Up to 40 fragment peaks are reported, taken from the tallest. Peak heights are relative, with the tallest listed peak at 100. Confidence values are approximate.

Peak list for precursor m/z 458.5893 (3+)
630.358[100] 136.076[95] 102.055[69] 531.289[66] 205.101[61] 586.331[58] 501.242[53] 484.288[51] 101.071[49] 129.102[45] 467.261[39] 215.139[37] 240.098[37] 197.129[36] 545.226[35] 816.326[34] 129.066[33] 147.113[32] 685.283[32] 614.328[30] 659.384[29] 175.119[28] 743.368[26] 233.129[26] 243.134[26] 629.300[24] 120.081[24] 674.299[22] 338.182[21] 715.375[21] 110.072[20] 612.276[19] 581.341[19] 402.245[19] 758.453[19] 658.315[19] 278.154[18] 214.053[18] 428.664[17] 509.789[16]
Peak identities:
  175.119 y1
  402.245 y3
  531.289 y4
  630.358 y5
  484.288 b4
  581.341 b5
  614.328 y10-H2O²⁺
  120.081 b2-H2O²⁺
  467.261 b4-NH3
  101.071 Q immonium
  102.055 E immonium
  136.076 Y immonium
ID: KQINPYVENIR 0.99
PTMs: none
Molecular formula: C61H100N18O18
Monoisotopic mass: 1372.7463 Da
Precursor mass error: -0.2 ppm
Neutral mass: 1372.746 Da

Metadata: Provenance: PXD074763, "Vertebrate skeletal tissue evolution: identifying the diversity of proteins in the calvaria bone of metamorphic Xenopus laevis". The sample was prepared from Xenopus laevis. Sample details: material: calvaria bone (frontoparietal); time: stage NF60 (metamorphic tadpole). Proteolysis was carried out with trypsin. MS used: Q Exactive HF-X. Fragments with a clear isotope pattern were recalculated as singly charged ions.